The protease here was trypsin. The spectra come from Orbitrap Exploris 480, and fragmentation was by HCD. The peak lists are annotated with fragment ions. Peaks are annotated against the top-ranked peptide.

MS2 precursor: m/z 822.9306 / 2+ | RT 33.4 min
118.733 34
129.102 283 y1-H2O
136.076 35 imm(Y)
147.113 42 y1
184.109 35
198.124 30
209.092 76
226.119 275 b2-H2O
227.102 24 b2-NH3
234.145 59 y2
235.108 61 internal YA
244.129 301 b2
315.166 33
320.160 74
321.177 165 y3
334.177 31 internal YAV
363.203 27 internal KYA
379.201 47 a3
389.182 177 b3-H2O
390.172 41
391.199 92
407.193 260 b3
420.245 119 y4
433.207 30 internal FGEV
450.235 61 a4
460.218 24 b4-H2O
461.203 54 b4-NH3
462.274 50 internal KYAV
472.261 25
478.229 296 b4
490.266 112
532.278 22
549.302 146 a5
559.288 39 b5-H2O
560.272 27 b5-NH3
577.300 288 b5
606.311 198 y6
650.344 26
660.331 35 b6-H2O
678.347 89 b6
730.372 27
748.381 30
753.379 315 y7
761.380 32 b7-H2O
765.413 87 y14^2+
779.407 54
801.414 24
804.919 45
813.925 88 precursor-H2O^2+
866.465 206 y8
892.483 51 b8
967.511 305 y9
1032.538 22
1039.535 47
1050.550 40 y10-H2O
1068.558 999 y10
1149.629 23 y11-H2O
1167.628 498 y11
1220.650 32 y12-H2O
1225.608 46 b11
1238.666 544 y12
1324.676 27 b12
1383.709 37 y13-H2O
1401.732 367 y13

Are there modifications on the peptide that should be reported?
No modification to report.

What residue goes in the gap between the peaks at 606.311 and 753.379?
Measured gap 147.068 versus residue mass 147.068: a match to phenylalanine (F).

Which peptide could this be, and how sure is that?
DKYAVTTLFGEVSSK (almost certain, 99%)

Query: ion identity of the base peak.
m/z 1068.558 corresponds to y10, i.e. the last 10 residues (TTLFGEVSSK), charge 1+.

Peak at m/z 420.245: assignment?
The peak at m/z 420.245 comes from y4, that is, the last 4 residues (VSSK), charge 1+.

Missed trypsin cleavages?
The sequence shows 1: after K2.

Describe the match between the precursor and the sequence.
Theoretical m/z 822.9276; mass error +3.6 ppm.